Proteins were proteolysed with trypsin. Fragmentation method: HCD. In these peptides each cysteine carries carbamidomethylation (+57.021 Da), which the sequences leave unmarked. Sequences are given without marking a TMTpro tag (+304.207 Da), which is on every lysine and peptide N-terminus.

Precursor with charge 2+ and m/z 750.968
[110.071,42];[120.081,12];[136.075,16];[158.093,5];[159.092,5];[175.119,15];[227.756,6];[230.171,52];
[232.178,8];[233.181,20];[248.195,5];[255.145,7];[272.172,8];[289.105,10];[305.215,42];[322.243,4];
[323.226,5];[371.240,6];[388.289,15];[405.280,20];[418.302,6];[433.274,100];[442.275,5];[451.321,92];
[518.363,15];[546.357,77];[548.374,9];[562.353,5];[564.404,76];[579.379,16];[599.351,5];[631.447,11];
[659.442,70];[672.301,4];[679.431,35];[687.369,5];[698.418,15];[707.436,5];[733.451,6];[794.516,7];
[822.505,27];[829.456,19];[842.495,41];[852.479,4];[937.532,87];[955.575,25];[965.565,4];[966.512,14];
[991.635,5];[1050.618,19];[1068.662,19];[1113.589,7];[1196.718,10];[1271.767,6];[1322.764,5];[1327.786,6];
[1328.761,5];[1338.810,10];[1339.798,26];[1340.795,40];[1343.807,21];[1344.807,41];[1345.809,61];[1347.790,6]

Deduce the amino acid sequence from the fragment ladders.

Precursor neutral mass is 1499.921 Da (m/z 750.968, charge state 2+).

y series, C-terminal end first, starting from the mass of water plus a proton (19.018):
y1 451.321: +432.303 = K(+304.21)
y2 564.404: +113.083 = L/I
y3 679.431: +115.027 = D
y4 842.495: +163.064 = Y
y5 955.575: +113.080 = L/I
y6 1068.662: +113.087 = L/I
How far from the last y ion to MH+? 432.27 = Q with the terminal +304.21

b series read N-terminus first; origin at a proton (1.007):
b1 433.274: +432.267 = Q with the terminal +304.21
b2 546.357: +113.083 = L/I
b3 659.442: +113.085 = L/I
b4 822.505: +163.063 = Y
b5 937.532: +115.027 = D
b6 1050.618: +113.086 = L/I
End of the b ladder to MH+ - H2O: 432.30 = K(+304.21)

The spectrum matches QLLYDLK, whose calculated mass is 1499.921 Da. The masses do not tell L from I, so that choice is not read from the ladders.

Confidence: 99%
Interpreted peaks: 451.321 (y1); 564.404 (y2); 679.431 (y3); 842.495 (y4); 955.575 (y5); 1068.662 (y6); 433.274 (b1); 546.357 (b2); 659.442 (b3); 822.505 (b4); 937.532 (b5); 1050.618 (b6); 405.280 (a1); 518.363 (a2); 631.447 (a3); 794.516 (a4); 136.075 (immonium Y); 305.215 (cleaved tag)